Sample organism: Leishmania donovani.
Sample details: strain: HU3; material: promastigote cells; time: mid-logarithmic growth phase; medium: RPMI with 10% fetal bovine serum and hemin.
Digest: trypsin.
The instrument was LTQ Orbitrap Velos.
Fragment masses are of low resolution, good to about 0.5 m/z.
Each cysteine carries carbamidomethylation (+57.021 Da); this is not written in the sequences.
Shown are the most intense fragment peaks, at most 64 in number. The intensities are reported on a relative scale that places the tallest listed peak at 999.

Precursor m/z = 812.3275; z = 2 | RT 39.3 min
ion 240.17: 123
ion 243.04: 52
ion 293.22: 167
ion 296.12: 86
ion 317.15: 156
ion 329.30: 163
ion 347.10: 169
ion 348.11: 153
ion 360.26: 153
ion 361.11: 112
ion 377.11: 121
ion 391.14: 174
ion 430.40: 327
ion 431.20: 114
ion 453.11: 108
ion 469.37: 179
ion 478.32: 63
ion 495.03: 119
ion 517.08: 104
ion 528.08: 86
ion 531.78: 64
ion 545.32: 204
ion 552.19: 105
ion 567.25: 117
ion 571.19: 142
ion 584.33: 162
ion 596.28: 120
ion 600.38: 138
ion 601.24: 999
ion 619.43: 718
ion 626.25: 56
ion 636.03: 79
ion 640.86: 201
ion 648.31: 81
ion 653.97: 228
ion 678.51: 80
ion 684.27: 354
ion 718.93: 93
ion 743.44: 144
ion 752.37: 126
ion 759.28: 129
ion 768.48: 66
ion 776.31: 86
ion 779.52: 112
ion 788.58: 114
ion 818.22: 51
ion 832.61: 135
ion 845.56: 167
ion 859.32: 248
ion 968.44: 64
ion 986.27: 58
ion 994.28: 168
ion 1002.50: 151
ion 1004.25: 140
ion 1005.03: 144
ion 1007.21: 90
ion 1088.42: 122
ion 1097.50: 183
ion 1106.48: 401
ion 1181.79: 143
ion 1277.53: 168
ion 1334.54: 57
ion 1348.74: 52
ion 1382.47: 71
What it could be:
1) LECDTCGGEGDTGPR [confident]
Modified residues: only the fixed ones
Formula: C61H98N20O28S2
Mass error: +6.4 ppm
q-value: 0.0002
Protein: Regulatory subunit of type II PKA R-subunit family protein (CGC20_14700, A0A3Q8IJR7)
Residues: 235-249
Protein's organism: Leishmania donovani
Stretches of unproven order: L1-E2, C3-D4, G8-G10, G13-R15
Peak assignments: b5-H2O+ (601.24); b5+ (619.43); y11+ (1106.48); y4+ (430.40); y5+ (545.32); b12-H2O+ (1277.53); y9+ (845.56); y3+ (329.30); y6-H2O+ (584.33); y8+ (788.58); b6+ (779.52); b13-H2O+ (1334.54); b2+ (243.04); b7-H2O+ (818.22)